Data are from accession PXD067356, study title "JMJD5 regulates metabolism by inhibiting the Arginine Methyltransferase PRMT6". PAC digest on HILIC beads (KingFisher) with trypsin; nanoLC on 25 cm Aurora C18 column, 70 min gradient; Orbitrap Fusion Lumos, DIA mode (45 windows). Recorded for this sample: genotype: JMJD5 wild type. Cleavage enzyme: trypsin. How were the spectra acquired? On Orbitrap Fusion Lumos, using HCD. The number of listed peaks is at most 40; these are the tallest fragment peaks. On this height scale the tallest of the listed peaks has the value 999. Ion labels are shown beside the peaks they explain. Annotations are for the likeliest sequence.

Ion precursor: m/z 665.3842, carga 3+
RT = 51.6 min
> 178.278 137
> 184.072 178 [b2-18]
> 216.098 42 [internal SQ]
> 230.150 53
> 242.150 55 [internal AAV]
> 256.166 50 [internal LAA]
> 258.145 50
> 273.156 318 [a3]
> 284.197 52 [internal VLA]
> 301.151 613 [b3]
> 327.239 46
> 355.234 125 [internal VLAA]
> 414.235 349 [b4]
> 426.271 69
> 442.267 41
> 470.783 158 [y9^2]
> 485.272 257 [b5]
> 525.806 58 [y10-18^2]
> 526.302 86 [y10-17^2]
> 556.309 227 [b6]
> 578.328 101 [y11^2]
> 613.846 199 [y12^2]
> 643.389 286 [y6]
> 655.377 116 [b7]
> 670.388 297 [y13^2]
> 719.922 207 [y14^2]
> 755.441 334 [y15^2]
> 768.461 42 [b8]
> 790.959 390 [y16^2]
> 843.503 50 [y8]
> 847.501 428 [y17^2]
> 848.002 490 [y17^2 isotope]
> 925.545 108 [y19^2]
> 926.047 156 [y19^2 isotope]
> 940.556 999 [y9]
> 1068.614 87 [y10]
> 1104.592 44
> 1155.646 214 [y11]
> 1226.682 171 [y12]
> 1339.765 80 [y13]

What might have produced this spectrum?
(carb)-TGVLAAVLASQPSIPRSVGK [90%]

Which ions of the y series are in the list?
y6, y8, y9, y10, y11, y12, y13, y14, y15, y16, y17 and y19.

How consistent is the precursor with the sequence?
Theoretical m/z = 665.3846, thus error = -0.6 ppm.

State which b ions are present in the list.
b3, b4, b5, b6, b7 and b8.